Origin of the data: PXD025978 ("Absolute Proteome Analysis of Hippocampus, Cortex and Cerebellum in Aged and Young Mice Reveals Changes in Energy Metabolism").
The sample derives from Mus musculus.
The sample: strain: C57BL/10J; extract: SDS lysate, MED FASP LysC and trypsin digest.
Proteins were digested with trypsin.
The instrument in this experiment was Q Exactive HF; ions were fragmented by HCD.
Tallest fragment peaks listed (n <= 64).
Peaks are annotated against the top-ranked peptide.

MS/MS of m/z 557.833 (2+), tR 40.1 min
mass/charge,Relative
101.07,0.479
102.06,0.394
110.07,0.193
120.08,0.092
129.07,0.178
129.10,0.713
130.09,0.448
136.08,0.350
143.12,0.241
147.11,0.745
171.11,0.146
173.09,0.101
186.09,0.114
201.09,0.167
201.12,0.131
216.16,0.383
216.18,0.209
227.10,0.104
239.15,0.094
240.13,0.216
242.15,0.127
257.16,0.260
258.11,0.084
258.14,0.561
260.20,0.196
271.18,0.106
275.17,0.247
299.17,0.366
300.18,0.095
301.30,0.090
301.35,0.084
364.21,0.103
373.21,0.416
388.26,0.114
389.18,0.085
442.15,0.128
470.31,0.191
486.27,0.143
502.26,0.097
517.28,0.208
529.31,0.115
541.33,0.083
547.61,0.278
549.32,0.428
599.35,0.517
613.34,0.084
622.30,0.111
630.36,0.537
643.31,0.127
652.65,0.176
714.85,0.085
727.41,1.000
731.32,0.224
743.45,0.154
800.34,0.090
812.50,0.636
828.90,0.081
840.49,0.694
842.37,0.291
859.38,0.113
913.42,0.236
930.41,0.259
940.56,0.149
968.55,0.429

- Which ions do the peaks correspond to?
  y1 +K	147.11
y2 +Q	275.17
y3 +I	388.26
b4	470.31
b5 +E	599.35
b5++	300.18
b6 +Q	727.41
b6++	364.21
b7 +I	840.49
b8 +Q	968.55
y1-H2O	129.10
y1-NH3	130.09
y2-H2O	257.16
y2-NH3	258.14
a7	812.50
a8	940.56
p-NH3++	549.32
immonium Q	101.07
immonium E	102.06

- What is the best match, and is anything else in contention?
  {"RLSLEQIQK": 0.99}

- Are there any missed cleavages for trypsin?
  It contains 1, located after R1.